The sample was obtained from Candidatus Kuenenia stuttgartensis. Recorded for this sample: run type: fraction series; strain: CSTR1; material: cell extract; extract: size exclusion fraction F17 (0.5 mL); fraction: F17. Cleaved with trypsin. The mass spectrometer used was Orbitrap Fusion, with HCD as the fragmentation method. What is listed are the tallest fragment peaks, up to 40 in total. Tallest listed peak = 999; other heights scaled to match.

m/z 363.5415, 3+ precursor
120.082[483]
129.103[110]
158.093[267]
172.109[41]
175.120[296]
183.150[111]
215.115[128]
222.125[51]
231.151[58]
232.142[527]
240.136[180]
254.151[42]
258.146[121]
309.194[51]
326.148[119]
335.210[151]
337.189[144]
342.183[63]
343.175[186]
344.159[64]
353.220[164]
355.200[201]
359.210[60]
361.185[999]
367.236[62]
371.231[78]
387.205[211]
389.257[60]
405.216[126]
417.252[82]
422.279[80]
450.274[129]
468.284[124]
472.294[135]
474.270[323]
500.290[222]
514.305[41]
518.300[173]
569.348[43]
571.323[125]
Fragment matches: 175.12 is y1; 232.14 is y2; 361.19 is y3; 474.27 is y4; 571.32 is y5; 258.15 is b2; 371.23 is b3; 518.30 is b4; 158.09 is y1-NH3; 215.12 is y2-NH3; 343.18 is y3-H2O; 344.16 is y3-NH3; 240.14 is b2-H2O; 353.22 is b3-H2O; 500.29 is b4-H2O; 389.26 is int(KIF); 120.08 is imm F
Matches:
#1 EKIFPIEGR (confidence 99%)
Mods: none; Formula: C50H81N13O14; Calculated monoisotopic mass: 1087.6026 Da; Mass error: +0.1 ppm; Explained intensity: 66%; Bond coverage: 7 of 8; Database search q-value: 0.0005; Source protein: Hydrazine synthase subunit alpha (kuste2861, Q1Q0T2); Location: 761-769; Species: Kuenenia stuttgartiensis